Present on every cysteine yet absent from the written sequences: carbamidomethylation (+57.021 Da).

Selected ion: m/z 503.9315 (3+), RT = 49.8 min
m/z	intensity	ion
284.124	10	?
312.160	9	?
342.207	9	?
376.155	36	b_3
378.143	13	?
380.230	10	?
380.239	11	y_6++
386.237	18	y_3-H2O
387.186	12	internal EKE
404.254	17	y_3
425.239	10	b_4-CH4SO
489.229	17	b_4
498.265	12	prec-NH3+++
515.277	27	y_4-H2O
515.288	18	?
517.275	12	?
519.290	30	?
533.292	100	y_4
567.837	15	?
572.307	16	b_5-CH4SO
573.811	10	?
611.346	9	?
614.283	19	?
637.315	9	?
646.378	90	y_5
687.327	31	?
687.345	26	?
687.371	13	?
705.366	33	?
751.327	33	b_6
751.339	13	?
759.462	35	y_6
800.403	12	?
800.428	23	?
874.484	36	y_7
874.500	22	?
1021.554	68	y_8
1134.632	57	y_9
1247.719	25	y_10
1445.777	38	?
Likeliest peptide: M(ox)DIIFDLIEKEK
Assignment confidence: 0.99
Calculated monoisotopic mass: 1508.7796 Da
Precursor error: -4.6 ppm
Backbone bonds with an ion: 8 of 11
Species: Chryseobacterium nematophagum
Residues whose order the peaks leave open: M1-D2, K10-K12

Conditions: Sample organism: Chryseobacterium nematophagum. Conditions of this sample: material: culture supernatant (secreted proteins); time: overnight culture; extract: TCA precipitation. The proteins underwent trypsin digestion. Recorded on timsTOF HT.